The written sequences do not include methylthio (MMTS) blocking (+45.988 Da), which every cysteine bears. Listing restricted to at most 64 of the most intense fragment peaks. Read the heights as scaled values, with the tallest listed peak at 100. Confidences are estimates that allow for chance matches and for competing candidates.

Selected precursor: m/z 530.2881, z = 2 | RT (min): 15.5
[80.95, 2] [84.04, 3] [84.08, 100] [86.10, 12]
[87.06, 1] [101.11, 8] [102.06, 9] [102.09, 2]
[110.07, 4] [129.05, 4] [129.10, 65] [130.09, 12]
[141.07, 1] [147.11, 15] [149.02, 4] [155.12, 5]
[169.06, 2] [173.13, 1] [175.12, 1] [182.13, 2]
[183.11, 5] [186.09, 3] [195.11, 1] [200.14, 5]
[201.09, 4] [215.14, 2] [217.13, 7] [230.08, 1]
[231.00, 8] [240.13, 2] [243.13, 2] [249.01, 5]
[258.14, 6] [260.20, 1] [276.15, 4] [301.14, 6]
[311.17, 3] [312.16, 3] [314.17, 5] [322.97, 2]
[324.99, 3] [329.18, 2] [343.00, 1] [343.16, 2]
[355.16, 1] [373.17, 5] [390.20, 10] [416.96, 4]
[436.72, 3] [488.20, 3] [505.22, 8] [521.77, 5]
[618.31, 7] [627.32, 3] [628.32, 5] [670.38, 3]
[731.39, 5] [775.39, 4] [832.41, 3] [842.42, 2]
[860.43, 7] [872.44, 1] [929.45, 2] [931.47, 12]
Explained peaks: y1 (147.11), y2 (276.15), y3 (390.20), y4 (505.22), y5 (618.31), y6 (731.39), y7 (860.43), y8 (931.47), b2 (200.14), b3 (329.18), b6 (670.38), y1-H2O (129.10), y1-NH3 (130.09), y2-H2O (258.14), y3-NH3 (373.17), y4-NH3 (488.20), y5-NH3^2+ (301.14), y7-H2O (842.42), b2-H2O (182.13), b2-NH3 (183.11), b3-H2O (311.17), b3-NH3 (312.16), a1 (101.11), parent-NH3^2+ (521.77), int. AEL (314.17), int. LDN (343.16), E-H2O immonium (84.04), K-NH3 immonium (84.08), L/I immonium (86.10), N immonium (87.06), E immonium (102.06)
Best match: KAELLDNEK
Match probability: 99%
Mods: none; Error: +0.8 ppm; Cleavages seen: 8 of 8; Precursor neutral mass: 1058.562 Da; Order taken from the database: none

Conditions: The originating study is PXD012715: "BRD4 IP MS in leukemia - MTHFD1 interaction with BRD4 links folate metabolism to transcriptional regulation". The origin of the sample is Homo sapiens. Experimental condition: material: nuclear extract of leukemia cells; extract: BRD4 immunopurification, on-bead digest. Protein cleavage by trypsin. The peptide ions were fragmented by HCD; the mass spectrometer was Q Exactive.